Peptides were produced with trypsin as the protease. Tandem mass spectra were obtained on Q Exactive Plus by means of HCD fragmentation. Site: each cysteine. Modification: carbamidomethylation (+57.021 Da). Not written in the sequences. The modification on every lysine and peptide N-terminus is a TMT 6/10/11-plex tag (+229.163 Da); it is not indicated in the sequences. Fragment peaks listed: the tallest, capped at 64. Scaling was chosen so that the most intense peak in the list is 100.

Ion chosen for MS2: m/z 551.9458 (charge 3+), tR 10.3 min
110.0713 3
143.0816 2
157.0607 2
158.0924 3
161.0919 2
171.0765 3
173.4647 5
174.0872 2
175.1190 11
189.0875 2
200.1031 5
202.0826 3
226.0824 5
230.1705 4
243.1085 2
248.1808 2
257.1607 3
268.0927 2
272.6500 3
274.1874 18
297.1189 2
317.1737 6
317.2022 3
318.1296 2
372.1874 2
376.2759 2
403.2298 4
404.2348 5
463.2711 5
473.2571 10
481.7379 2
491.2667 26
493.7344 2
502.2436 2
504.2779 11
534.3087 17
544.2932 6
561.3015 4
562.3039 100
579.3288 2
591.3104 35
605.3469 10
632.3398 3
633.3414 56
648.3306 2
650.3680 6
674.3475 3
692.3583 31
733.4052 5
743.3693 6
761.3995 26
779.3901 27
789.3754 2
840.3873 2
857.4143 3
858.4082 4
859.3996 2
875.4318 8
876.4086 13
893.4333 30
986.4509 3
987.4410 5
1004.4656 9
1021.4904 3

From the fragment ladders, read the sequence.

The precursor has m/z 551.9458 and charge 3+, which gives a neutral mass of 1652.816 Da.

Reading from the C-terminal end, the y series starts at water plus a proton (19.018):
y1 175.1190: +156.1012 = R
y2 274.1874: +99.0684 = V
y3 403.2298: +129.0424 = E
y4 504.2779: +101.0481 = T
y5 591.3104: +87.0325 = S
y6 692.3583: +101.0479 = T
y7 779.3901: +87.0318 = S
y8 893.4333: +114.0432 = N
y9 1021.4904: +128.0571 = Q
End of the y ladder to MH+: 632.33 = a gap of unknown composition

In the b series, reading runs from the N-terminus and begins at a proton (1.007):
b1 317.2022: +316.1949 = S with the terminal +229.16
b2 404.2348: +87.0326 = S
b3 491.2667: +87.0319 = S
b4 562.3039: +71.0372 = A
b5 633.3414: +71.0375 = A
b6 761.3995: +128.0581 = Q

The peptide comes out as SSSAAQNSTSTEVR, calculated mass 1652.817 Da.

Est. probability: 0.99
Fragment assignments:
562.3039 b4
633.3414 b5
591.3104 y5
692.3583 y6
893.4333 y8
779.3901 y7
491.2667 b3
761.3995 b6
274.1874 y2
534.3087 a4
876.4086 y8-NH3
175.1190 y1
504.2779 y4
473.2571 b3-H2O
605.3469 a5
1004.4656 y9-NH3
544.2932 b4-H2O
200.1031 int(AQ)
404.2348 b2
733.4052 a6
463.2711 a3
403.2298 y3
858.4082 b7-NH3
230.1705 intact tag
202.0826 int(NS)
257.1607 y2-NH3
1021.4904 y9
171.0765 int(ST-H2O)
158.0924 y1-NH3
317.2022 b1
674.3475 y6-H2O
243.1085 int(QN)
143.0816 int(AA)
189.0875 int(ST)
161.0919 int(ST-CO)
502.2436 y9-H2O^2
174.0872 int(NS-CO)
318.1296 int(STE)